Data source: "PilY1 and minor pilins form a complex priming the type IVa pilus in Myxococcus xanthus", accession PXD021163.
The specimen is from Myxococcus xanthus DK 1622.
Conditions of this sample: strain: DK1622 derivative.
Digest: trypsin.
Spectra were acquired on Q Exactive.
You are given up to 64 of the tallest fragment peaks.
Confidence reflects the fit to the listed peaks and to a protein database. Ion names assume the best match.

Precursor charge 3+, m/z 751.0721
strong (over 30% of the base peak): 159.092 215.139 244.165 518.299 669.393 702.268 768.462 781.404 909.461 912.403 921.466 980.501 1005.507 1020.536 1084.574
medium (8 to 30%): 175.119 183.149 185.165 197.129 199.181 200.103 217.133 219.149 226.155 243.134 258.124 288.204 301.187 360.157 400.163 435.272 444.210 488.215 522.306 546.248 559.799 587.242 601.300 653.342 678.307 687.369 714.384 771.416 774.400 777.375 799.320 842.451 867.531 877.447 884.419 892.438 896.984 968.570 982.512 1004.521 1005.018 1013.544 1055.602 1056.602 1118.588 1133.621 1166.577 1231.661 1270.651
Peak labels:
244.165  y2
687.369  y6
774.400  y7
921.466  y8
1020.536  y9
1133.621  y10
518.299  b4
877.447  b7
1005.507  b8
1118.588  b9
559.799  b9(2+)
1231.661  b10
1004.521  b17(2+)
226.155  y2-H2O
360.157  int(PFD)
444.210  int(TNLD)
488.215  int(PFDQ)
601.300  int(PFDQL)
714.384  int(PFDQLL)
1005.018  b17(2+)+i
Matches:
- KFEIPFDQLLVFSTNLDPK, probability 0.99
Elemental formula: C107H163N23O30 | Calculated mass: 2250.1936 Da | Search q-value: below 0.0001 | Taxon: Myxococcus xanthus
Another precursor seems to contribute: EIPLRDFAAAWAQQMSFLR (3+), giving y1 175.119, b2 243.134, y2 288.204, y3 435.272, y4 522.306, y5 653.342, y6 781.404, y7 909.461, y8 980.501, b9 1013.544, b10 1084.574, y9 1166.577, b11 1270.651